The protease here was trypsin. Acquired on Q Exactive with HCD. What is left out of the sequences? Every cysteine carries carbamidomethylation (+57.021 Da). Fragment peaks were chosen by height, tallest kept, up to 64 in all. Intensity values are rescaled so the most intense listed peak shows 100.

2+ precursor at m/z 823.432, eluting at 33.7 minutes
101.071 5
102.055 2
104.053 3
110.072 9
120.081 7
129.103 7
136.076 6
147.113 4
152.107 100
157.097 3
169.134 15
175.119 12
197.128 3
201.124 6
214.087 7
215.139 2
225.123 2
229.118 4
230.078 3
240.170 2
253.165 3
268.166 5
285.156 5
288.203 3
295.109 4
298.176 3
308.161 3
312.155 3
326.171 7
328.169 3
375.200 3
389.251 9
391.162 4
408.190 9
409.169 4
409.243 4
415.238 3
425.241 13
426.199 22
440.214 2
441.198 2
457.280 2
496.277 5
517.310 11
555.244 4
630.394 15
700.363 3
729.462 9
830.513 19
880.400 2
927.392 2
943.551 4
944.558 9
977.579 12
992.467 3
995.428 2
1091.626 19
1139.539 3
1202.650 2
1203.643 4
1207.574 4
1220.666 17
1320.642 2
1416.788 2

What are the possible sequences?
NDK(+68.03)ENFTVLQTIR
How sure: 0.99

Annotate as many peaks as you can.
426.20 is b3, 1091.63 is y9, 830.51 is y7, 1220.67 is y10, 630.39 is y5, 175.12 is y1, 977.58 is y8, 517.31 is y4, 729.46 is y6, 389.25 is y3, 408.19 is b3-H2O, 120.08 is imm(F), 101.07 is imm(Q), 391.16 is internal ENF, 555.24 is b4, 409.17 is b3-NH3, 1203.64 is y10-NH3, 288.20 is y2, 230.08 is b2, 1416.79 is y11, 1202.65 is y10-H2O, 440.21 is internal K(+68.03)EN, 441.20 is internal DK(+68.03)E, 102.06 is imm(E)

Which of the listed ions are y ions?
y1, y2, y3, y4, y5, y6, y7, y8, y9, y10 and y11.

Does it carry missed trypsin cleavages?
Count: 0.

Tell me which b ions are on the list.
b2, b3 and b4.